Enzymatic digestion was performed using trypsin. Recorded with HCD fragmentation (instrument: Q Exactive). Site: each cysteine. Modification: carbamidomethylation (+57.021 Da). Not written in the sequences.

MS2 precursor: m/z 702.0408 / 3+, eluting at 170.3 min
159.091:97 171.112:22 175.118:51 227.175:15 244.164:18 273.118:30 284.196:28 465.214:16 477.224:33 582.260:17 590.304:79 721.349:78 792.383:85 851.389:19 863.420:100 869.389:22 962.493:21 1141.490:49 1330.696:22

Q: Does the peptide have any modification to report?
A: No, nothing to report.

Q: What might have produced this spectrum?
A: {"VAIYMPVSPLAVAAMLACAR": "99%"}

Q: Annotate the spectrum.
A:
m/z 171.112: b2
m/z 175.118: y1
m/z 284.196: b3
m/z 477.224: y4
m/z 590.304: y5
m/z 721.349: y6
m/z 792.383: y7
m/z 863.420: y8
m/z 962.493: y9
m/z 1330.696: y13